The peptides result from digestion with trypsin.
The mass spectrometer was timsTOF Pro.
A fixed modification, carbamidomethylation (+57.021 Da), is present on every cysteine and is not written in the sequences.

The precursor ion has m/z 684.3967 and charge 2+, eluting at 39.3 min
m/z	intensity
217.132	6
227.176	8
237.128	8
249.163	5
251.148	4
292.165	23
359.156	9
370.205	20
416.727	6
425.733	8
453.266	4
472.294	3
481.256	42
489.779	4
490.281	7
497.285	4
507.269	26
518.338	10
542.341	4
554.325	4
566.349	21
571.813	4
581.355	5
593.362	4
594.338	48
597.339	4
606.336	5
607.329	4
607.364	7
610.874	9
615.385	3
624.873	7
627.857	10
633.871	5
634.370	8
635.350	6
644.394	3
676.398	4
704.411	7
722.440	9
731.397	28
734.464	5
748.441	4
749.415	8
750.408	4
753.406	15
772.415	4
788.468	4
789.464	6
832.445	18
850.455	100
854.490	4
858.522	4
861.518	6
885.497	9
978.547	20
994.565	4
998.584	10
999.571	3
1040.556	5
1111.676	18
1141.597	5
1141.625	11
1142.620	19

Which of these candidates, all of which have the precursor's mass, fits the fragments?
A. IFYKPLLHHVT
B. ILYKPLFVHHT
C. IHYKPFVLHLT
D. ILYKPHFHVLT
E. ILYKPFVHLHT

E, ILYKPFVHLHT. b and y ions that find a matching peak: 4 for A, 12 for B, 6 for C, 11 for D and 17 for E.

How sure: 99%
Matched peaks: {"227.176": "b2", "251.148": "int. HL", "292.165": "int. YK", "370.205": "y3", "416.727": "y7-H2O++", "425.733": "y7++", "472.294": "int. KPFV", "481.256": "int. PFVH", "489.779": "y8++", "497.285": "int. FVHL", "507.269": "y4", "518.338": "b4", "594.338": "int. PFVHL", "606.336": "y5", "615.385": "b5", "624.873": "b10++", "627.857": "y10++", "731.397": "int. PFVHLH", "753.406": "y6", "832.445": "y7-H2O", "850.455": "y7", "861.518": "b7", "978.547": "y8", "998.584": "b8", "1111.676": "b9", "1141.625": "y9"}